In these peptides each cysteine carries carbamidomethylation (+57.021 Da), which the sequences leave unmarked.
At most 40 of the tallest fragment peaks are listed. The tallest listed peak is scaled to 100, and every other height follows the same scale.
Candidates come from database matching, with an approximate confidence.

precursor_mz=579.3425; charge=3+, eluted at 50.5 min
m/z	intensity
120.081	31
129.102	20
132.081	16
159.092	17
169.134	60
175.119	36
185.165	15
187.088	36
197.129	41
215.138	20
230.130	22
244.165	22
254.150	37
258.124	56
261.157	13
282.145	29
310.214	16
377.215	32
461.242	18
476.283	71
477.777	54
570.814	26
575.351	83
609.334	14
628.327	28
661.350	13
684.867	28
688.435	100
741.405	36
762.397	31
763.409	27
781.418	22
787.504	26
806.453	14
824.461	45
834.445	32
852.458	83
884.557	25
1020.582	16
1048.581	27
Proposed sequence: ELDRLPGAPVLVVTTR
Confidence: very strong
Mods: none
Precursor error: +3.7 ppm
Bond coverage: 8 of 15
Source protein: GntR family transcriptional regulator (OGH68_04885, A0ABY6IKS7)
Taxon: Streptomyces peucetius
Explained peaks:
175.119 → y1
377.215 → y3
476.283 → y4
575.351 → y5
688.435 → y6
787.504 → y7
884.557 → y8
781.418 → b7
852.458 → b8
1048.581 → b10
230.130 → y4-NH3++
609.334 → b5-H2O
763.409 → b7-H2O
834.445 → b8-H2O
215.138 → a2
824.461 → a8
1020.582 → a10
169.134 → int. PV-CO
197.129 → int. PV
310.214 → int. PVL

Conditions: Species of origin: Streptomyces peucetius subsp. caesius. The proteins underwent trypsin digestion. The peptide ions were fragmented by HCD; the mass spectrometer was Q Exactive HF.